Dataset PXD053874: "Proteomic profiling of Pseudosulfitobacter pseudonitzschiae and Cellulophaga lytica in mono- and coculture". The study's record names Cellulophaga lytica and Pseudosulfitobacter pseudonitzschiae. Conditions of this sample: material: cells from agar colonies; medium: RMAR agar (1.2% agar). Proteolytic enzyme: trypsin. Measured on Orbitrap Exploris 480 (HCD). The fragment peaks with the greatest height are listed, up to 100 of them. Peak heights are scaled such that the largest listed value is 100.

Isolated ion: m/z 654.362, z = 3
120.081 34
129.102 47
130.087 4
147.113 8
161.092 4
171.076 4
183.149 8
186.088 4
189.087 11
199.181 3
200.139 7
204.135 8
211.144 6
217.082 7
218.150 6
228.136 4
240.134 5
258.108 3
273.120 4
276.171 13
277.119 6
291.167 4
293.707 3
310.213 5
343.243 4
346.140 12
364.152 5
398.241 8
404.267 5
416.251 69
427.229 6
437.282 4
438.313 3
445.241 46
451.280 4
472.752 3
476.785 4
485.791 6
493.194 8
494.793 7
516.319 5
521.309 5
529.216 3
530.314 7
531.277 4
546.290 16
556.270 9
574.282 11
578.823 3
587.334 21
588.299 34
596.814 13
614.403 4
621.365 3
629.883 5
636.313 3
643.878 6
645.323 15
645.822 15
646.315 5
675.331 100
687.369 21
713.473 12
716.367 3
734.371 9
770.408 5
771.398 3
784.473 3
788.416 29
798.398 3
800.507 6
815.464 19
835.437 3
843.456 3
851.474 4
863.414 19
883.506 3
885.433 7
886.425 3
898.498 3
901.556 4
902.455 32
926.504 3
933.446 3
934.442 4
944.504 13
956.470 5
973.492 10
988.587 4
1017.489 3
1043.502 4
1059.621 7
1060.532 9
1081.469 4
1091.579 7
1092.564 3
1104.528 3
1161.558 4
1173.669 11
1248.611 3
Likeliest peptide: FKKPIVSTSANLSGDPTAK
Conf.: 99%
Intensity explained: 62% | Taxon: Cellulophaga lytica | Observed mass: 1960.064 Da
Interpreted peaks: y7 = 675.331; y4 = 416.251; y1-18 = 129.102; immonium F = 120.081; y6 = 588.299; y9 = 902.455; y8 = 788.416; b11(2+) = 587.334; b2 = 276.171; b6 = 713.473; int. ST = 189.087; b11 = 1173.669; y10 = 973.492; y11 = 1060.532; y1 = 147.113; int. PI-28 = 183.149; y4-18 = 398.241; y2-18 = 200.139; y9-17 = 885.433; b10 = 1059.621; b9(2+) = 494.793; b10(2+) = 530.314; y2 = 218.150; b12(2+) = 643.878; b9-18(2+) = 485.791; int. PI = 211.144; b7 = 800.507; y8-18 = 770.408; int. PIV = 310.213; b3 = 404.267; y10-17 = 956.470; b10-18(2+) = 521.309; b9 = 988.587; b8 = 901.556; y11-17 = 1043.502; y5 = 531.277; y1-17 = 130.087; int. ST-28 = 161.092; int. ST-18 = 171.076; b8(2+) = 451.280; b5 = 614.403; int. AN = 186.088; int. SAN = 273.120; int. NL = 228.136; y17(2+) = 843.456; y18-18(2+) = 898.498; b11-17(2+) = 578.823; y13 = 1248.611
Likely co-fragmented peptide: DTFEKIEPGSGK, charge 2, m/z 654.33; its peaks: y2 = 204.135; b2 = 217.082; y3 = 291.167; b3 = 364.152; y5 = 445.241; b4 = 493.194; y6 = 574.282; y7 = 687.369; b6 = 734.371; y8 = 815.464; b7 = 863.414; y9 = 944.504; b9 = 1017.489; y10 = 1091.579; b10 = 1104.528